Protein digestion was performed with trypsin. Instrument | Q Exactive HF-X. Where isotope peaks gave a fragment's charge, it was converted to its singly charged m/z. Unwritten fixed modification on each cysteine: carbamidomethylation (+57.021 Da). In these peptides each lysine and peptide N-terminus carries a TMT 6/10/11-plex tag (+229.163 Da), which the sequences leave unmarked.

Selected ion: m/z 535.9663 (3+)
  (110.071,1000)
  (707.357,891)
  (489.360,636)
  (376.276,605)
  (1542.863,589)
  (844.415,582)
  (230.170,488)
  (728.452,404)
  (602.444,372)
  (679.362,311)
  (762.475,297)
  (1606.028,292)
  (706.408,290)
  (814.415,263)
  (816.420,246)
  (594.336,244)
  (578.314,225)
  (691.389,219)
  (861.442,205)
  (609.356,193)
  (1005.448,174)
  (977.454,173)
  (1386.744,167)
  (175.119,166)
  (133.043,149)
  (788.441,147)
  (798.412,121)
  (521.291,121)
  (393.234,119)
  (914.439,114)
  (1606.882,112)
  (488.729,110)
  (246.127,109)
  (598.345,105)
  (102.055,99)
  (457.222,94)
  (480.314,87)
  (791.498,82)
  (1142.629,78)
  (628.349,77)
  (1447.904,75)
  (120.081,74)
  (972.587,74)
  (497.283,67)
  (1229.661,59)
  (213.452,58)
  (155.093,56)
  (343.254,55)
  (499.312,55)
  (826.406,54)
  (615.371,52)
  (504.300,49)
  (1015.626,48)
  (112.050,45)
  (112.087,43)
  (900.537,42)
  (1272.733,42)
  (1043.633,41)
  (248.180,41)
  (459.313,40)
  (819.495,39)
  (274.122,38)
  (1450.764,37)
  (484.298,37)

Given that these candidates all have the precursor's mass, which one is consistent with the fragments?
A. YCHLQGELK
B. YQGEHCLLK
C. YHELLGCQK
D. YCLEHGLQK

Answer: B

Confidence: high
Identified fragments:
| m/z | ion |
|---|---|
| 102.055 | imm. E |
| 110.071 | imm. H |
| 133.043 | imm. C(cam) |
| 230.170 | tag ion |
| 246.127 | internal-CL-28 |
| 274.122 | internal-CL |
| 376.276 | y1 |
| 393.234 | b1 |
| 489.360 | y2 |
| 521.291 | b2 |
| 578.314 | b3 |
| 602.444 | y3 |
| 679.362 | a4 |
| 707.357 | b4 |
| 762.475 | y4 |
| 816.420 | a5 |
| 826.406 | b5-18 |
| 844.415 | b5 |